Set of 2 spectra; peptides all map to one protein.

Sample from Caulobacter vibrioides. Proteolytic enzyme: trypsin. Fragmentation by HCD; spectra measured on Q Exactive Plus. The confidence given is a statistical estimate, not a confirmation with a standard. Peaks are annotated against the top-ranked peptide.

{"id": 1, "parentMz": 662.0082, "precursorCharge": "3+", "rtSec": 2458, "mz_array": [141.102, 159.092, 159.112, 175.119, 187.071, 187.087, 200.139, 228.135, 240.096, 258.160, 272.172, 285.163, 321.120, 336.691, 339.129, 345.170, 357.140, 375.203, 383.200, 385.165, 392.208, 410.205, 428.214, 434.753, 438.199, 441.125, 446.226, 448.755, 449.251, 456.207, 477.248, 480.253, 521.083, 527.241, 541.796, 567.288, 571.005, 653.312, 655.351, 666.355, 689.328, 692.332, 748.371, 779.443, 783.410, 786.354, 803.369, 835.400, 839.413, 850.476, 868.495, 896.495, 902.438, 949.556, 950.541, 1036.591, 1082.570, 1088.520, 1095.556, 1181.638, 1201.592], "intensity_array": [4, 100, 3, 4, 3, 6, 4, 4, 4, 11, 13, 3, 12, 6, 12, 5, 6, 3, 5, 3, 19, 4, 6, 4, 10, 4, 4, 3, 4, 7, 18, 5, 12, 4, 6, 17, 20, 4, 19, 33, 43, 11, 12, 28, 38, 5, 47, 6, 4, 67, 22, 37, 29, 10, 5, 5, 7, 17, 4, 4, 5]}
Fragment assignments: 159.112: y3²⁺, 477.248: y4, 689.328: y6, 345.170: y6²⁺, 803.369: y7, 902.438: y8, 1088.520: y9, 1201.592: y10, 567.288: y15³⁺, 285.163: b2, 655.351: b6, 783.410: b7, 392.208: b7²⁺, 896.495: b8, 448.755: b8²⁺, 1082.570: b9, 541.796: b9²⁺, 1181.638: b10, 786.354: y7-NH3, 383.200: b7-H2O²⁺, 868.495: a8, 187.071: int(GE), 428.214: int(GEQL), 159.092: immonium W
Putative IDs:
  QRLAGEQLWVNPDC(+57.02)GLK (almost certain)

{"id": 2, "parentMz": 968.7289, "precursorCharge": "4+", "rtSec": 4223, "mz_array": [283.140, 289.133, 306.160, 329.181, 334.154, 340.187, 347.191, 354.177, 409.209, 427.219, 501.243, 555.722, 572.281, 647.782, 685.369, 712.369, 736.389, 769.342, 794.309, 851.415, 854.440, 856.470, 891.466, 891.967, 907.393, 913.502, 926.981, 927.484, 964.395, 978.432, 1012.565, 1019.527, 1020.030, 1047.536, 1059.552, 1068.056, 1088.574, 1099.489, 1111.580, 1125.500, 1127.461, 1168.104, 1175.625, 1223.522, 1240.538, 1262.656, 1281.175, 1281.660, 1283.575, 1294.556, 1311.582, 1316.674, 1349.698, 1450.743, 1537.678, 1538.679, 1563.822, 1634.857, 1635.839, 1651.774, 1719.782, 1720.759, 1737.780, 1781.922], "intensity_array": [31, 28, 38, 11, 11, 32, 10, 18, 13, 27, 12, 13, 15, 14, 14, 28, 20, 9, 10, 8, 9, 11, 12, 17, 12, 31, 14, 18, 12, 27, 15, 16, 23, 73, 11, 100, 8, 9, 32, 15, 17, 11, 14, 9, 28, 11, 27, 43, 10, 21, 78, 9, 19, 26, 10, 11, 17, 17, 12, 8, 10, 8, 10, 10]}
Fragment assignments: 347.191: y3, 736.389: y6, 851.415: y7, 1047.536: y9, 1175.625: y10, 1262.656: y11, 1349.698: y12, 1450.743: y13, 1563.822: y14, 1634.857: y15, 1781.922: y16, 891.466: y16²⁺, 926.981: y17²⁺, 1019.527: y19²⁺, 1068.056: y20²⁺, 712.369: y20³⁺, 1111.580: y21²⁺, 1168.104: y22²⁺, 1281.175: y24²⁺, 854.440: y24³⁺, 1316.674: y25²⁺, 334.154: b2, 964.395: b7, 1127.461: b8, 1240.538: b9, 1311.582: b10, 1537.678: b12, 769.342: b12²⁺, 1737.780: b14, 329.181: y3-H2O, 1059.552: y20-NH3²⁺, 555.722: b8-NH3²⁺, 1223.522: b9-NH3, 1294.556: b10-NH3, 647.782: b10-NH3²⁺, 1719.782: b14-H2O, 1720.759: b14-NH3, 306.160: a2, 1283.575: a10, 283.140: int(PGQ), 340.187: int(PEL), 354.177: int(PGQA), 427.219: int(PELS), 501.243: int(PGQAF), 572.281: int(PGQAFA), 891.967: y16²⁺ 13C, 927.484: y17²⁺ 13C, 1020.030: y19²⁺ 13C, 1538.679: b12 13C
Putative IDs:
  WFDTNYHYLAPELSPGQAFALTSSKPVDEFLEAK (almost certain)

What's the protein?
5-methyltetrahydropteroyltriglutamate--homocysteine methyltransferase (metE, Q9AAW1).

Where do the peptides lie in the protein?
WFDTNYHYLAPELSPGQAFALTSSKPVDEFLEAK (133-166), QRLAGEQLWVNPDCGLK (737-753).

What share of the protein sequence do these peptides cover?
The coverage comes to 51 of 777 residues, or 7%.